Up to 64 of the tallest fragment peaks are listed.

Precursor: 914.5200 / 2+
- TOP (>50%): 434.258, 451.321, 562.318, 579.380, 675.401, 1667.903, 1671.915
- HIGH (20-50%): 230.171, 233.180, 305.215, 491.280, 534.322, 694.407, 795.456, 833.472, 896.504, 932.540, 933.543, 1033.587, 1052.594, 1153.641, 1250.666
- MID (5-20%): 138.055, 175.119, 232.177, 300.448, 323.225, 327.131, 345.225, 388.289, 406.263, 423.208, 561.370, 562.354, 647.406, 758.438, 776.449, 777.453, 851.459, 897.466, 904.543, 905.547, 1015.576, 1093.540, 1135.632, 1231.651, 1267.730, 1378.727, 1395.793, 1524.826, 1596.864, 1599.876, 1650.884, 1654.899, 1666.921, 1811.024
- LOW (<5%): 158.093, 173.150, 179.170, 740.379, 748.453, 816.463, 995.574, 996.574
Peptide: (+304.21)-EGALTGVTTDQK(+304.21), firm
Modified residues: a TMTpro tag on the N-terminus and a TMTpro tag on K12; Chemical formula: C66[13C]14H136N16[15N]4O27; Precursor mass error: +1.1 ppm; Matched intensity: 58%; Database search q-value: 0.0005; Neutral mass: 1827.025 Da; Termini: one end was not made by the enzyme; Residues the ladder does not order: none
Ions assigned: cleaved tag (305.215); a1 (406.263); b1 (434.258); y1 (451.321); b2 (491.280); a3 (534.322); y2-H2O (561.370); b3 (562.318); y2-NH3 (562.354); y2 (579.380); a4 (647.406); b4 (675.401); y3 (694.407); a5 (748.453); b5-H2O (758.438); b5 (776.449); y4 (795.456); b6 (833.472); y5 (896.504); a7 (904.543); b7 (932.540); y6 (995.574); y6+i (996.574); b8-H2O (1015.576); b8 (1033.587); y7 (1052.594); y8-H2O (1135.632); y8 (1153.641); b10-H2O (1231.651)

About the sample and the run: The biological material was derived from Homo sapiens. The enzyme used for digestion was trypsin. Instrument = Q Exactive HF-X. Peaks come from MaxQuant's processed lists, in which most multiply charged fragments are given as 1+.